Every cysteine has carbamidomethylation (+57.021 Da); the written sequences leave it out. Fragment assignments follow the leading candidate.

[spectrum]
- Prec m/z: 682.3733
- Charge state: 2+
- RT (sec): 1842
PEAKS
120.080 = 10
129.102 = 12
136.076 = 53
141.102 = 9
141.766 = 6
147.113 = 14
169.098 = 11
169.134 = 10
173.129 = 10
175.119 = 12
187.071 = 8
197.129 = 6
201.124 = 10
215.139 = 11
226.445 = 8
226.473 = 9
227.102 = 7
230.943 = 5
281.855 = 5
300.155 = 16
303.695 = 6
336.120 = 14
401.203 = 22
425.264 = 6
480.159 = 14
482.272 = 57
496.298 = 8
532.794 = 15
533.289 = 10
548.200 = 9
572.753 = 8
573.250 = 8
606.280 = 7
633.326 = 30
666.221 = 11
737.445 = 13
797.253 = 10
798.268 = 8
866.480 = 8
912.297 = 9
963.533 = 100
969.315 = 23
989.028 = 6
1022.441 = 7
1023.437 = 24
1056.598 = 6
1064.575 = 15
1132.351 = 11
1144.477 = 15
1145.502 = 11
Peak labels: 175.119 y1 +R; 425.264 y3 +HL; 496.298 y4 +A; 737.445 y6 +LQ; 866.480 y7 +E; 963.533 y8 +P; 482.272 y8^2+; 1064.575 y9 +T; 532.794 y9^2+; 187.071 b2 +AD; 300.155 b3 +I; 401.203 b4 +T
Leading candidate: ADITPELQAHLR
Confidence in the match: 0.99
Formula: C59H98N18O19 | Calculated mass: 1362.7256 Da | Error: +4.8 ppm | Bond coverage: 8 of 11 | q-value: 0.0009 | Order not fixed by the main ion series: A1-D2, L7-Q8, H10-L11

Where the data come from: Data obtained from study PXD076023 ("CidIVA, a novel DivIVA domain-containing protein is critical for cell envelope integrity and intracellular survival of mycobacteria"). FLAG immunoprecipitation from cell lysates; reduction with TCEP, alkylation with iodoacetamide, trypsin digestion 16 h at 37 °C, C18 cleanup; LC-MS/MS on Orbitrap, Proteome Discoverer results. Sample details: organism: Mycobacterium smegmatis; material: cell lysate immunoprecipitate; treatment: anti-FLAG pull-down; time: 12 h growth. Digestion: trypsin. Instrument: orbitrap (fragmentation by HCD).